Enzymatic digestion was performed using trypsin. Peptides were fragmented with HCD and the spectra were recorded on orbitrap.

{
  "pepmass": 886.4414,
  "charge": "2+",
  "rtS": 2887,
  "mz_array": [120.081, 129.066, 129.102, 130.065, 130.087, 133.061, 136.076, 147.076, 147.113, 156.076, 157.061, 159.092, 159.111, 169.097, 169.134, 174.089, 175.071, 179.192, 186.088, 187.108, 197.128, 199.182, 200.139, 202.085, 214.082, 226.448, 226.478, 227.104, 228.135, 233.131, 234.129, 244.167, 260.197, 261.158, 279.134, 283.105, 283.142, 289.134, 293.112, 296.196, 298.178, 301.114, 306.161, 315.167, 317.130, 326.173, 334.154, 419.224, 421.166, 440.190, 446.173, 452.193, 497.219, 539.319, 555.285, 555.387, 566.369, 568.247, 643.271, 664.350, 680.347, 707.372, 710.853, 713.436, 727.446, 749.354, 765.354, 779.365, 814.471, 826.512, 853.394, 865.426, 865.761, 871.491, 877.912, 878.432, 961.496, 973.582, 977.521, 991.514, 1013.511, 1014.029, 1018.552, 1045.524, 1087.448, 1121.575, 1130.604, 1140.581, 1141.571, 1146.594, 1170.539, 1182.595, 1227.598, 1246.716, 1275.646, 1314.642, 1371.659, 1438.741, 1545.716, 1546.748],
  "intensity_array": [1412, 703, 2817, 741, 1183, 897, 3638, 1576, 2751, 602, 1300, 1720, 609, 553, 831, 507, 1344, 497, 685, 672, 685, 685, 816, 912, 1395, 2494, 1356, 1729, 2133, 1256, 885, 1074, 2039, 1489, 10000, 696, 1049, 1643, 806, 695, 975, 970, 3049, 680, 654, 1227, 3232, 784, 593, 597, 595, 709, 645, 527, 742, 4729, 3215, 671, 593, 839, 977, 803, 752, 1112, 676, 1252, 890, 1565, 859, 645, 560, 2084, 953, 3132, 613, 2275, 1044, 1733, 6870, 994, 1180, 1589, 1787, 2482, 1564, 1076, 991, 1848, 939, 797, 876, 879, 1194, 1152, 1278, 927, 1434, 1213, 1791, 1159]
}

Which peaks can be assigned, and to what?
mz,ion
120.081,imm. F
129.102,y1-H2O+
130.087,y1-NH3+
136.076,imm. Y
147.113,y1+
159.092,imm. W
202.085,int GSG
260.197,y2+
296.196,int PVV
306.161,a2+
334.154,b2+
497.219,b3+
555.387,y5+
710.853,y13-H2O++
727.446,y7+
814.471,y8+
871.491,y9+
877.912,prec-NH3++
1018.552,y10+
1146.594,y11+
1275.646,y12+
1438.741,y13+

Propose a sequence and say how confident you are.
1. WFYEQFGSGDPVVIK	very strong

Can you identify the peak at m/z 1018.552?
m/z 1018.552: y10+, the last 10 residues (FGSGDPVVIK), charge 1+.

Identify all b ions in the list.
b2 and b3.